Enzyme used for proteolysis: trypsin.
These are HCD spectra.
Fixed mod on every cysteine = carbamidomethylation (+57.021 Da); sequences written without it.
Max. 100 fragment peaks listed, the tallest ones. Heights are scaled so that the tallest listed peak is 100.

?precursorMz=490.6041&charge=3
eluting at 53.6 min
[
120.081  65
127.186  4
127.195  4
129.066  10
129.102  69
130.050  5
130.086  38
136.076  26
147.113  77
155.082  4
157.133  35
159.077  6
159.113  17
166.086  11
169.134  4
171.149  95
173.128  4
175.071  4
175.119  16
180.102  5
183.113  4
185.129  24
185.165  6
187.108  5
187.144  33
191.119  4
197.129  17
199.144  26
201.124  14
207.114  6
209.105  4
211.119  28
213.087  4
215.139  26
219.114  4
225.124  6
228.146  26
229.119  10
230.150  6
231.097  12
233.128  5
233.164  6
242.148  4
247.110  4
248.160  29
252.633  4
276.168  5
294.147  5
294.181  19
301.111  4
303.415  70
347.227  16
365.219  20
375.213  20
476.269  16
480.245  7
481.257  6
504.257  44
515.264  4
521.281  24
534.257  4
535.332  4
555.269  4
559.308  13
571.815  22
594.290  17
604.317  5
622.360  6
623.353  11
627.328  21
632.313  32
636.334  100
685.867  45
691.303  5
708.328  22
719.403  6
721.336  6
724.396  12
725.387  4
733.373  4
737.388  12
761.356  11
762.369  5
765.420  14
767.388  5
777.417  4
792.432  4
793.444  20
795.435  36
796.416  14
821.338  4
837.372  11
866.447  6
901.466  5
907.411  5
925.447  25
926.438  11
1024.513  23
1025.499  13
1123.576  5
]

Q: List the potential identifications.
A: VVELQGREPDVTK (prob. 99%)

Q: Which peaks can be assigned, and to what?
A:
| m/z | ion |
|---|---|
| 129.102 | y1-H2O |
| 130.086 | y1-NH3 |
| 147.113 | y1 |
| 171.149 | a2 |
| 199.144 | b2 |
| 230.150 | y2-H2O |
| 248.160 | y2 |
| 347.227 | y3 |
| 515.264 | y9++ |
| 559.308 | y5 |
| 571.815 | y10++ |
| 627.328 | y11-H2O++ |
| 636.334 | y11++ |
| 685.867 | y12++ |
| 765.420 | b7-NH3 |
| 901.466 | y8 |
| 1123.576 | b10 |
Probable co-eluting peptide: ARFEQENNDAFK (3+), giving b2 228.146, y2 294.181, y3 365.219, b3 375.213, y4 480.245, b4 504.257, y5 594.290, b5 632.313, y6 708.328, b6 761.356, y7 837.372